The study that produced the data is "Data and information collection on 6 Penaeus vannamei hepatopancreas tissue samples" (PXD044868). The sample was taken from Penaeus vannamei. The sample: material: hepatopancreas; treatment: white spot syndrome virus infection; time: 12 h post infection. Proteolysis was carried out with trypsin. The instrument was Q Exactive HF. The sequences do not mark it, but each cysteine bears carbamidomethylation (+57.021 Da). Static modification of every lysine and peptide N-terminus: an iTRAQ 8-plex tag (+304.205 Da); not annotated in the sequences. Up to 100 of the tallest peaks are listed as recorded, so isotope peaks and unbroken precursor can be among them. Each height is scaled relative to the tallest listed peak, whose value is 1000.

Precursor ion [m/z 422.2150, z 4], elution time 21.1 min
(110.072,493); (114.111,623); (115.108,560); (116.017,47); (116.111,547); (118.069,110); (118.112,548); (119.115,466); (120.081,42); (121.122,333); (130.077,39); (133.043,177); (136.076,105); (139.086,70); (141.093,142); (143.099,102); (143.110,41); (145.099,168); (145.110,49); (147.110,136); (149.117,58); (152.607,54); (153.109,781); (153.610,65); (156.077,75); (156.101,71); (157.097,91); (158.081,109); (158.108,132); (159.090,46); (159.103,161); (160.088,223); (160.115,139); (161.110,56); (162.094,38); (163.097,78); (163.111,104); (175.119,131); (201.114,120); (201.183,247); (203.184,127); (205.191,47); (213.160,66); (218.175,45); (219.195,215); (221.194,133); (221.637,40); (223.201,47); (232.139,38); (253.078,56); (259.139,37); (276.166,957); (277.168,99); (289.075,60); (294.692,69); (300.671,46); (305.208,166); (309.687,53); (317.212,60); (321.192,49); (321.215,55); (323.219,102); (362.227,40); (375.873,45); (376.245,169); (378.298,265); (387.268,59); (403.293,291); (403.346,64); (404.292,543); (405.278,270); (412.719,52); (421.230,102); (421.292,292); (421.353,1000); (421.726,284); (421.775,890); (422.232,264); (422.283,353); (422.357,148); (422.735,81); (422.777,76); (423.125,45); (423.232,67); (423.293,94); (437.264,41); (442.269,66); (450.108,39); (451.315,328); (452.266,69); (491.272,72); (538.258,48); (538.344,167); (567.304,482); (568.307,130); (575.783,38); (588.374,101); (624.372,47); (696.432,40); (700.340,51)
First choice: ACCECLHK
Confidence: fairly high
Mods: only the fixed ones; Molecular formula: C55[13C]14H116N20[15N]2O20S3; Backbone bonds with an ion: 4 of 7; Observed mass: 1684.831 Da; Order not fixed by the main ion series: C3-L6
Interpreted peaks: 114.111 tag reporter, 115.108 tag reporter, 118.112 tag reporter, 116.111 tag reporter, 110.072 imm(H), 119.115 tag reporter, 121.122 tag reporter, 451.315 y1, 133.043 imm(C(cam)), 376.245 b1, 305.208 cleaved tag, 588.374 y2, 294.692 y2^2, 575.783 y6^2